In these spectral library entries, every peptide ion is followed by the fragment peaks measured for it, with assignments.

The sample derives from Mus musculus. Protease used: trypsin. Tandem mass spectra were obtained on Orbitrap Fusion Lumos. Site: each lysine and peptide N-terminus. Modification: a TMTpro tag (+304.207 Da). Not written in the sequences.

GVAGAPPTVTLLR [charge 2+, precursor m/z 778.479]
<mz>110.071</mz><i>0.044</i>|<mz>173.149</mz><i>0.047</i>|<mz>175.119</mz><i>0.185</i> y1|<mz>230.170</mz><i>0.506</i>|<mz>232.177</mz><i>0.070</i>|<mz>233.180</mz><i>0.180</i>|<mz>248.194</mz><i>0.041</i>|<mz>289.162</mz><i>0.042</i>|<mz>305.214</mz><i>0.297</i> tag ion|<mz>323.225</mz><i>0.103</i>|
<mz>348.257</mz><i>0.049</i>|<mz>362.236</mz><i>0.067</i> b1|<mz>376.252</mz><i>0.156</i>|<mz>388.288</mz><i>0.144</i>|<mz>390.303</mz><i>0.056</i>|<mz>418.298</mz><i>0.094</i>|<mz>424.288</mz><i>0.040</i>|<mz>433.309</mz><i>0.068</i> a2|<mz>451.320</mz><i>1.000</i>|<mz>452.283</mz><i>0.148</i>|
<mz>461.305</mz><i>0.090</i> b2|<mz>474.271</mz><i>0.076</i>|<mz>475.320</mz><i>0.122</i>|<mz>502.335</mz><i>0.040</i> y4|<mz>517.274</mz><i>0.086</i>|<mz>517.368</mz><i>0.054</i>|<mz>522.358</mz><i>0.064</i>|<mz>532.341</mz><i>0.054</i> b3|<mz>538.352</mz><i>0.111</i>|<mz>549.316</mz><i>0.119</i>|
<mz>550.390</mz><i>0.039</i>|<mz>564.404</mz><i>0.177</i>|<mz>589.362</mz><i>0.074</i> b4|<mz>593.394</mz><i>0.045</i>|<mz>615.346</mz><i>0.062</i>|<mz>631.408</mz><i>0.043</i>|<mz>643.410</mz><i>0.059</i>|<mz>660.400</mz><i>0.263</i> b5|<mz>677.395</mz><i>0.123</i>|<mz>685.420</mz><i>0.095</i> y6-17|
<mz>702.448</mz><i>0.182</i> y6|<mz>722.438</mz><i>0.117</i>|<mz>744.389</mz><i>0.108</i>|<mz>750.486</mz><i>0.070</i>|<mz>760.468</mz><i>0.205</i>|<mz>766.445</mz><i>0.078</i>|<mz>790.478</mz><i>0.088</i>|<mz>821.505</mz><i>0.073</i>|<mz>872.447</mz><i>0.107</i>|<mz>879.531</mz><i>0.097</i> y8-17|
<mz>896.556</mz><i>0.182</i> y8|<mz>942.522</mz><i>0.055</i>|<mz>999.591</mz><i>0.042</i>|<mz>1019.516</mz><i>0.080</i>|<mz>1024.614</mz><i>0.091</i> y10|<mz>1095.650</mz><i>0.116</i> y11|<mz>1105.584</mz><i>0.066</i>|<mz>1106.553</mz><i>0.066</i>|<mz>1377.788</mz><i>0.050</i>|<mz>1394.810</mz><i>0.189</i>|
<mz>1395.809</mz><i>0.407</i>|<mz>1400.673</mz><i>0.076</i>|<mz>1402.728</mz><i>0.050</i>|<mz>1491.921</mz><i>0.063</i>
Estimated confidence: 0.99